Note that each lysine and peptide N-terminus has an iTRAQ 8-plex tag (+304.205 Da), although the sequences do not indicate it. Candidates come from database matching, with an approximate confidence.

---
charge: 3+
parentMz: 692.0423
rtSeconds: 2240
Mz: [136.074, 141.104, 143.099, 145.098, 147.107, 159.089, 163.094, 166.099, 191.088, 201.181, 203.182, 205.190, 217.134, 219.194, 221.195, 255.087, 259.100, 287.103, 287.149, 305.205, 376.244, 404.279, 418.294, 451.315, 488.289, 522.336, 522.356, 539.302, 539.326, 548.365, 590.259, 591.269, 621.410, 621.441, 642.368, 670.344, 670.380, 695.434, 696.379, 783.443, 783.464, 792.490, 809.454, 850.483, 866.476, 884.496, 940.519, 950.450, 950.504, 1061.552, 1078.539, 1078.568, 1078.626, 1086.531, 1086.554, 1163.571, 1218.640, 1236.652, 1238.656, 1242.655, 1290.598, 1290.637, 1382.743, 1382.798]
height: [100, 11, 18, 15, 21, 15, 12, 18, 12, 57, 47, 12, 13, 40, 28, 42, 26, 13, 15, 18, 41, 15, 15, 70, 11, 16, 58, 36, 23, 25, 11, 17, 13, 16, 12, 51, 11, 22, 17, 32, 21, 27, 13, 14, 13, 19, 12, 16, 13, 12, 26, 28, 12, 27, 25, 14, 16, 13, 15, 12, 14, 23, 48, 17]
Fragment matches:
- imm(Y), 136.074
- y1, 451.315
- y2, 522.356
- b3, 670.344
- b1, 376.244
- b2, 539.302
- b4, 783.443
- b7, 1086.554
- b9, 1290.637
- b5, 884.496
- b5-H2O, 866.476
- a3, 642.368
Candidate sequences:
1. AYMLTSDFGYVAK, near certain
Modifications: only the fixed ones; Molecular formula: C82[13C]14H148N20[15N]2O26S; Monoisotopic mass: 2073.1066 Da; Matched intensity: 32%; Cleavages seen: 9 of 12; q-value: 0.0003; Precursor neutral mass: 2073.105 Da; Stretches of unproven order: S6-D7, F8-G9, Y10-V11

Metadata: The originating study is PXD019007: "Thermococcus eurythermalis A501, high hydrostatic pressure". Organism(s): Thermococcus eurythermalis. Experimental condition: strain: A501; material: cells; medium: Thermococcales rich medium; genome: CP008887-CP008888. The protease used was trypsin. Acquisition was done on TripleTOF 5600.